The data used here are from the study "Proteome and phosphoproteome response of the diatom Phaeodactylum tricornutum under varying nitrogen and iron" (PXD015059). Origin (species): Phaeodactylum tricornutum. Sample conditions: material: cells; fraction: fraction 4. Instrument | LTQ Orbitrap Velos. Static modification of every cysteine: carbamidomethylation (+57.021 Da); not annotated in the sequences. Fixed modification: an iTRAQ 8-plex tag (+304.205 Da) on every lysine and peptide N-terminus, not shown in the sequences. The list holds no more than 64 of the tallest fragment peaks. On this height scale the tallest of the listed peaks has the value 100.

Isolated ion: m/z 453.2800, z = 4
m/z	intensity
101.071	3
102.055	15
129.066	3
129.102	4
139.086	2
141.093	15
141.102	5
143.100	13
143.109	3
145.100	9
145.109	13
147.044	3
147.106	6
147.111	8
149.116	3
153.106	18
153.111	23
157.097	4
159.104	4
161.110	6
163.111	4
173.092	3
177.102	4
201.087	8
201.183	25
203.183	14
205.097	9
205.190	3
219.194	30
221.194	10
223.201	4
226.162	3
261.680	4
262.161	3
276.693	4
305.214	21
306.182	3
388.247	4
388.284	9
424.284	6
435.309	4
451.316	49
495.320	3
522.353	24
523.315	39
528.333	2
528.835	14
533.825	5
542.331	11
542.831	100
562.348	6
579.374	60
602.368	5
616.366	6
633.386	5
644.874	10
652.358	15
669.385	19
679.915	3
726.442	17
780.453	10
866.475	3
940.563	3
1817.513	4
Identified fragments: 451.316 -> y1+ +K, 226.162 -> y1++, 522.353 -> y2+ +A, 261.680 -> y2++, 579.374 -> y3+ +G, 726.442 -> y4+ +F, 679.915 -> y7++ +AEK, 523.315 -> b2+ +FA, 652.358 -> b3+ +E, 542.831 -> b4++ +K, 616.366 -> b5++ +F, 644.874 -> b6++ +G, 562.348 -> y3-NH3+, 533.825 -> b4-H2O++, 424.284 -> a1+, 495.320 -> a2+, 101.071 -> int GA-CO, 129.066 -> int GA, 173.092 -> int AE-CO, 177.102 -> int FG-CO, 201.087 -> int AE, 205.097 -> int FG, 633.386 -> int AEK, 780.453 -> int AEKF, 102.055 -> imm E, 305.214 -> intact tag
Peptide call: FAEKFGAK, 99%
PTMs: only the fixed ones
Theoretical neutral mass: 1809.0917 Da
Precursor error: -0.4 ppm
Bonds covered: 7 of 7
Order taken from the database: none